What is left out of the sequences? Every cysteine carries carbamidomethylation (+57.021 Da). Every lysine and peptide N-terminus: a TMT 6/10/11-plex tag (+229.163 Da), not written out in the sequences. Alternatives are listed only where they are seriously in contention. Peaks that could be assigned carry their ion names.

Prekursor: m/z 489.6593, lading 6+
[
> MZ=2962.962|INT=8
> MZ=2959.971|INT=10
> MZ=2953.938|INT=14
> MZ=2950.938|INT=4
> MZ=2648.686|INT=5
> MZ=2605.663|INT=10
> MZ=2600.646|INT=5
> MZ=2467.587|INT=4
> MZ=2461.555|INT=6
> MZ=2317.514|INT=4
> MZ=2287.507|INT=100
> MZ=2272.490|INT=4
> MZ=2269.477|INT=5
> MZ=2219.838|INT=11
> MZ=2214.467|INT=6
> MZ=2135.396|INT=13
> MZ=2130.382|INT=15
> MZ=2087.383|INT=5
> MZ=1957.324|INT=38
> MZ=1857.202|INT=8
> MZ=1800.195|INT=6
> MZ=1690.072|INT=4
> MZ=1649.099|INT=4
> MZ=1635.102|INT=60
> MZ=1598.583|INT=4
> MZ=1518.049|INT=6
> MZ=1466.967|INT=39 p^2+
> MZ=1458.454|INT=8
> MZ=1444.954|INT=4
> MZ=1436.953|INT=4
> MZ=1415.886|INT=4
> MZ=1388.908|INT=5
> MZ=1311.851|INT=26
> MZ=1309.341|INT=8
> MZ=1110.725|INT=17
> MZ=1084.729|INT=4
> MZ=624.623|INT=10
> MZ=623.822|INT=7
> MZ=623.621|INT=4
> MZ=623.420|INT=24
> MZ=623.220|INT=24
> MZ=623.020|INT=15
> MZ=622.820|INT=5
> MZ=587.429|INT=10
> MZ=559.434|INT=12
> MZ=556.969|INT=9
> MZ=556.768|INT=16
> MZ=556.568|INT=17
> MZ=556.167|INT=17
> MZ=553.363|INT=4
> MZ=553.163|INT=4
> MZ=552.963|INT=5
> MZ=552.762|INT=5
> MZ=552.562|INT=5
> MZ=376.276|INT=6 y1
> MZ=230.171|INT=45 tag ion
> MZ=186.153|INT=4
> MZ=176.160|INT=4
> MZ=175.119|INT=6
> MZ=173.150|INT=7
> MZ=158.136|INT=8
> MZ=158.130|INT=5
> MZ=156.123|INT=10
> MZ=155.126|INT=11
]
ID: LLIHQSLAGGIIGVKGAKIK [very low]; else LEILQLLKGKLVVGHDLK [very low]
The fragments do not clearly separate these candidates.
Measured neutral mass: 2931.912 Da

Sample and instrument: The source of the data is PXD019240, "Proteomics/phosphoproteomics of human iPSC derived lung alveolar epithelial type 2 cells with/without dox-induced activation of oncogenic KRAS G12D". The sample material stems from Homo sapiens. Sample details: strain: iPSC line with NKX2-1 GFP and SFTPC tdTomato reporters; material: iPSC-derived alveolar epithelial type 2 cells; genotype: doxycycline-inducible KRAS G12D in AAVS1; extract: phosphopeptide enrichment; tmt mix: doxycycline vs vehicle. Protease: trypsin. The mass spectrometer was Q Exactive HF-X. Peaks come from MaxQuant's processed lists, in which most multiply charged fragments are given as 1+.